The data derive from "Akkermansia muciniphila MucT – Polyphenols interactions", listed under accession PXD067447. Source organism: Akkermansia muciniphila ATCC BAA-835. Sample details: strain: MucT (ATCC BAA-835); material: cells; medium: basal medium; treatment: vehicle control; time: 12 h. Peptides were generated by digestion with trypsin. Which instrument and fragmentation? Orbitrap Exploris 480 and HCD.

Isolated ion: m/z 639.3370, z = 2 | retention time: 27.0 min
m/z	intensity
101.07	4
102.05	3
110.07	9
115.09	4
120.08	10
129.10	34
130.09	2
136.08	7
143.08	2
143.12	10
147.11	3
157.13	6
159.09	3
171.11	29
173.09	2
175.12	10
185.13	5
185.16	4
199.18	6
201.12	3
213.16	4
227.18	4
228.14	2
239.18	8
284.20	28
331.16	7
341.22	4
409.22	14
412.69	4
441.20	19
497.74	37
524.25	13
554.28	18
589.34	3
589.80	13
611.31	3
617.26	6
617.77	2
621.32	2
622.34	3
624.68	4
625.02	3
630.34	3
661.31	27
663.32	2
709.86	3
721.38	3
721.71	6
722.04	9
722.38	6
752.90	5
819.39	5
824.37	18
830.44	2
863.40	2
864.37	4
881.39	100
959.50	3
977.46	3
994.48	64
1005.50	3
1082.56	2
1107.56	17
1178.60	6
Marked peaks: 175.12 y1; 409.22 y3; 524.25 y4; 661.31 y5; 331.16 y5(2+); 824.37 y6; 412.69 y6(2+); 881.39 y7; 441.20 y7(2+); 994.48 y8; 497.74 y8(2+); 1107.56 y9; 554.28 y9(2+); 1178.60 y10; 589.80 y10(2+); 171.11 b2; 284.20 b3; 864.37 y7-17; 143.12 a2; 157.13 int AI-28; 185.13 int AI; 199.18 int IL-28; 227.18 int IL; 110.07 immonium H; 120.08 immonium F; 136.08 immonium Y
First choice: VAILGYHDFSR
Assignment confidence: 99%
Mods: none | Error: +2.4 ppm | Share of listed intensity explained: 75% | Bond coverage: 9 of 10 | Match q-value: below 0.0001 | From protein: Polysaccharide deacetylase (Amuc_1616, B2ULZ2)